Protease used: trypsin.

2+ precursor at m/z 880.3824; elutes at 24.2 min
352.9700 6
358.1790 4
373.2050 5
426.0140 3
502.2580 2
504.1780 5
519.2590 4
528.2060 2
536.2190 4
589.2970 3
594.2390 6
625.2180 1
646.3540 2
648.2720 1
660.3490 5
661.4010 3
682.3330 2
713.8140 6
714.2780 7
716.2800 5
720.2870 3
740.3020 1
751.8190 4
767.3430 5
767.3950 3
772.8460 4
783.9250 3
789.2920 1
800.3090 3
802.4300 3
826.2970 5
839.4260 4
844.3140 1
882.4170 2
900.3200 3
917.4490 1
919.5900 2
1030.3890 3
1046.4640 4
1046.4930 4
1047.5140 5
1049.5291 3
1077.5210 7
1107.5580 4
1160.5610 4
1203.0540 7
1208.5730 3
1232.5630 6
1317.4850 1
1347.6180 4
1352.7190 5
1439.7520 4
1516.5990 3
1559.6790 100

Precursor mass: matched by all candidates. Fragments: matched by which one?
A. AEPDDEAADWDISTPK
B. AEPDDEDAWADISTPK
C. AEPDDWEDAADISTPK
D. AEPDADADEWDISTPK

C, that is, AEPDDWEDAADISTPK. Matches (b and y ions) = 5 for A, 5 for B, 9 for C and 4 for D.

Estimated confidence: near certain, 99%
Labelled peaks: 660.3490 = y6 | 714.2780 = b6 | 802.4300 = y8 | 917.4490 = y9 | 1046.4930 = y10 | 1232.5630 = y11 | 1347.6180 = y12 | 1516.5990 = b14 | 1559.6790 = y14